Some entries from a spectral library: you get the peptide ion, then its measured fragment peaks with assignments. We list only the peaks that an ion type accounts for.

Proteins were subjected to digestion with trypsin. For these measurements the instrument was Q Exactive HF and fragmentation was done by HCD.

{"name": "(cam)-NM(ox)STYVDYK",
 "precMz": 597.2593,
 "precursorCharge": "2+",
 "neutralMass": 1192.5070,
 "peaks": {"129.10": [76, "y1-H2O"],"130.09": [24, "y1-NH3"],"136.08": [51, "immonium Y"],"144.08": [23, "a1"],"147.11": [49, "y1"],"172.07": [11, "b1"],"235.14": [5, "int(YV-CO)"],"237.12": [6, "int(TY-CO)"],"255.11": [5, "b2-CH4SO"],"263.14": [4, "int(YV)"],"265.12": [4, "int(TY)"],"292.16": [10, "y2-H2O"],"302.08": [6, "b2-NH3"],"310.17": [100, "y2"],"319.11": [14, "b2"],"334.14": [11, "int(STY-H2O)"],"352.15": [5, "int(STY)"],"378.16": [10, "int(YVD)"],"407.19": [4, "y3-H2O"],"425.20": [32, "y3"],"479.21": [4, "int(TYVD)"],"489.17": [4, "b4-H2O"],"524.27": [17, "y4"],"687.34": [17, "y5"],"788.38": [17, "y6"],"875.41": [22, "y7"]}}
Reliability: fairly confident